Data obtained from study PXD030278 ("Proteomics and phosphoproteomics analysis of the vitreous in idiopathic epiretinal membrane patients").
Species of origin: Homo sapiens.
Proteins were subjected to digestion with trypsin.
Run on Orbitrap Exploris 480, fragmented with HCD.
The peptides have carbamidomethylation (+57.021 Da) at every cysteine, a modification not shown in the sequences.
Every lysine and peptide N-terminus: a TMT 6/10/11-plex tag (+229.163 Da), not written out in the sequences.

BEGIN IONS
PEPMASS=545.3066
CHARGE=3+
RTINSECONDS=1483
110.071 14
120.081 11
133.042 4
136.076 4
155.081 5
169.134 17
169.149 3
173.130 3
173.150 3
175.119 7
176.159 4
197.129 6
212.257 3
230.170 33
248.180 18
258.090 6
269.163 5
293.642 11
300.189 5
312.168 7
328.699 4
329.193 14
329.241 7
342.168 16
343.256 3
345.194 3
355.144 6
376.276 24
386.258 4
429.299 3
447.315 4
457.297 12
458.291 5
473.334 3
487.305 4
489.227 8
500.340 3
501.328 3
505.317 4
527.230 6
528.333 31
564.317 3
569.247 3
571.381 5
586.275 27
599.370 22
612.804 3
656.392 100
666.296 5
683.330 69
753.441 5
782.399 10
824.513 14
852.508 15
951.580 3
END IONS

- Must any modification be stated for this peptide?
  Negative.

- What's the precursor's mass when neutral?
  1632.898 Da; that is (m/z − 1.00728) times 3.

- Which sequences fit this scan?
  #1 VGAAAGPVVPPCPGR, probability 99%

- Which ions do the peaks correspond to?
  y(1)+ at 175.12 | y(3)+ at 329.19 | y(4)+ at 489.23 | y(5)+ at 586.28 | y(5)++ at 293.64 | y(6)+ at 683.33 | y(6)++ at 342.17 | y(7)+ at 782.40 | b(1)+ at 329.24 | b(2)+ at 386.26 | b(3)+ at 457.30 | b(4)+ at 528.33 | b(5)+ at 599.37 | b(6)+ at 656.39 | b(7)+ at 753.44 | b(8)+ at 852.51 | b(9)+ at 951.58 | y(3)-NH3+ at 312.17 | y(5)-NH3+ at 569.25 | y(6)-NH3+ at 666.30 | a(3)+ at 429.30 | a(4)+ at 500.34 | a(8)+ at 824.51 | internal-GP at 155.08 | internal-PV-CO at 169.13 | internal-PV at 197.13 | internal-PC at 258.09 | internal-PPC at 355.14 | C(cam) immonium at 133.04 | intact tag at 230.17

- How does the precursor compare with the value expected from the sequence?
  Theoretical m/z = 545.3064, thus error = +0.4 ppm.